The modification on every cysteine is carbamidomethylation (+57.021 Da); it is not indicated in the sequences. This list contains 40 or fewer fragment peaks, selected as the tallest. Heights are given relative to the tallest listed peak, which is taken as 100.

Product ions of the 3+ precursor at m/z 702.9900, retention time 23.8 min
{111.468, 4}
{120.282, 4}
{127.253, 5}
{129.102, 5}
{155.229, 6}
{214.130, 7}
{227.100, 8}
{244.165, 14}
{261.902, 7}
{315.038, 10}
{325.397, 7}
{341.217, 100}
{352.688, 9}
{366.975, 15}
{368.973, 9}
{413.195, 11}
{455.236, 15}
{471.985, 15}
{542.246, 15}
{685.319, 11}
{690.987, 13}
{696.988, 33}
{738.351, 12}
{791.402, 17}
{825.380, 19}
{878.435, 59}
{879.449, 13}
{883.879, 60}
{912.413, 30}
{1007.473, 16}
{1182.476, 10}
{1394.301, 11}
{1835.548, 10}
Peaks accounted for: y2 +PK at 244.165, y3 +P at 341.217, y6++ +PEH at 352.688, y7 +S at 791.402, y8 +S at 878.435, y9 +E at 1007.473, y13++ at 685.319, b2 +GR at 214.130, b5 +GPS at 455.236, b8 +PEG at 738.351, b9 +S at 825.380, b9++ at 413.195, b10 +S at 912.413, b18++ at 883.879, y1-H2O at 129.102, prec-H2O+++ at 696.988, int PE at 227.100
Peptide matches:
1. GRGPSPEGSSSTESSPEHPPK - very high
Mods: none
Share of listed intensity explained: 73%
Protein match: Serine/arginine repetitive matrix protein 2 (SRRM2, Q9UQ35)
Position in protein: 1644-1664
Protein's organism: Homo sapiens
Order taken from the database: G1-R2, G3-S5, P6-G8, S11-T12, P16-H18, P20-K21

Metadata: The sample material stems from Homo sapiens. Proteolytic enzyme: trypsin. Fragment ions were generated by HCD.